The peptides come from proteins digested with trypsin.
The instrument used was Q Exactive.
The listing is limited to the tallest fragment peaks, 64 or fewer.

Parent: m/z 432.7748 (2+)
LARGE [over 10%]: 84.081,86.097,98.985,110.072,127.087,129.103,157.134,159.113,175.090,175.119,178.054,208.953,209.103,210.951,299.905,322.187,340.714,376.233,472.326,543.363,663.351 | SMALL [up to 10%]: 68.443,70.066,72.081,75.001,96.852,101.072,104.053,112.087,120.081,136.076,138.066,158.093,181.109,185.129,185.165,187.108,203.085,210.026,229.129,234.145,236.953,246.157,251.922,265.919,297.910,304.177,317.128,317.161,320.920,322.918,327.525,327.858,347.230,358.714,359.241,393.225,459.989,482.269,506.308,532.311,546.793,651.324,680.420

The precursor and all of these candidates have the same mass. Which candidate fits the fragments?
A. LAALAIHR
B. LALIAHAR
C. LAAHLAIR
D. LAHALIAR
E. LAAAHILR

D. Count of matched b and y ions: 5 for A, 6 for B, 9 for C, 12 for D and 5 for E.

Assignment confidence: very high, 99%
Annotation: 175.119 (y1), 246.157 (y2), 359.241 (y3), 472.326 (y4), 543.363 (y5), 680.420 (y6), 340.714 (y6^2), 376.233 (y7^2), 185.129 (b2), 322.187 (b3), 393.225 (b4), 506.308 (b5), 158.093 (y1-NH3), 229.129 (y2-NH3), 304.177 (b3-H2O), 157.134 (a2), 181.109 (int(AH-CO)), 209.103 (int(AH)), 86.097 (immonium L/I), 110.072 (immonium H), 112.087 (immonium R-NH3)